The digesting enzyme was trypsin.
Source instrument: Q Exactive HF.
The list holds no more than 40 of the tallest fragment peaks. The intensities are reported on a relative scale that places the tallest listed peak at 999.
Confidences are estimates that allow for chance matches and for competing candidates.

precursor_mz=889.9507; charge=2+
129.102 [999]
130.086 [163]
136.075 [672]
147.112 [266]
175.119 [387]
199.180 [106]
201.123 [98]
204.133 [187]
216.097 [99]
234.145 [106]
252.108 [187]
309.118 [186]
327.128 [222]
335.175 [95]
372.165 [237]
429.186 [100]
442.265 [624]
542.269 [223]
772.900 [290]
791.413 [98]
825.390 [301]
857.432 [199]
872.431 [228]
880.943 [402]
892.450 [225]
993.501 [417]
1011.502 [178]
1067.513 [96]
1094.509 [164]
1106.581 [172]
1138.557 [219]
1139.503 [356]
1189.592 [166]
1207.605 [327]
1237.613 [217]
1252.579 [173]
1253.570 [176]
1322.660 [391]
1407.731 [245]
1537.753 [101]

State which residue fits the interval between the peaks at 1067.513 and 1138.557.
The step is 71.044; alanine (A) has residue mass 71.037 and matches it.

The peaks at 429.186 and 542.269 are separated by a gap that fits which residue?
The gap equals 113.083 and corresponds to leucine or isoleucine (L/I), which has a residue mass of 113.084.

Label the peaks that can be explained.
147.112 is y1 +K; 234.145 is y2 +S; 1067.513 is y9; 1138.557 is y10 +A; 1237.613 is y11 +V; 1407.731 is y13 +GI; 772.900 is y14^2+ +H; 372.165 is b3 +YAH; 429.186 is b4 +G; 542.269 is b5 +I; 129.102 is y1-H2O; 130.086 is y1-NH3; 880.943 is precursor-H2O^2+; 136.075 is immonium Y

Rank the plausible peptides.
YAHGIVAEYLAEDLSK
Confidence: almost certain, 98%
Lower-ranked matches: nothing close
Probable second peptide in the scan: QSQIDTITTNLTQMGK (2+), giving 204.133 is y2; 216.097 is b2; 335.175 is y3; 892.450 is y8; 993.501 is y9; 1106.581 is y10; 1322.660 is y12